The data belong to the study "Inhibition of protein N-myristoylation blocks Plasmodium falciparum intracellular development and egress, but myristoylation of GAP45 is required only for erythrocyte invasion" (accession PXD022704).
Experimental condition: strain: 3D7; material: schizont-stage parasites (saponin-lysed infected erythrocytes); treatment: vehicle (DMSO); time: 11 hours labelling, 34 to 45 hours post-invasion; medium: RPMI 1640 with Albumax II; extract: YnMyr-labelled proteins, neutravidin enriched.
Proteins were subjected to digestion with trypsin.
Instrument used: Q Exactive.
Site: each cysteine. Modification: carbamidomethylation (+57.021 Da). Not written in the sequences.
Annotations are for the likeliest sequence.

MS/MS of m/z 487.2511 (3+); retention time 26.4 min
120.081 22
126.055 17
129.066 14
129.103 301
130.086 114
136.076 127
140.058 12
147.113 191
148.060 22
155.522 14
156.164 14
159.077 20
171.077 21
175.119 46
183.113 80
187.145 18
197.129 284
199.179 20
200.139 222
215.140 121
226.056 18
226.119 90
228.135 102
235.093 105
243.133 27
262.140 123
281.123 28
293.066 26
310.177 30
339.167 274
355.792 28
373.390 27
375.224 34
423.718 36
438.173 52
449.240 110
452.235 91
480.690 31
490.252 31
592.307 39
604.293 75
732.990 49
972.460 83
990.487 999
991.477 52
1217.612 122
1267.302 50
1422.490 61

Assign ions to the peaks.
- 147.113: y1 +K
- 262.140: y2 +D
- 375.224: y3 +I
- 490.252: y4 +D
- 604.293: y5 +N
- 423.718: y7++ +NK
- 452.235: y8++ +G
- 990.487: y9 +S
- 1217.612: y11 +NI
- 243.133: b2 +EL
- 129.103: y1-H2O
- 130.086: y1-NH3
- 339.167: b3-H2O
- 215.140: a2
- 200.139: LN-CO internal
- 228.135: LN internal

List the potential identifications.
ELNISGNKNDIDK
Assignment confidence: very high, 99%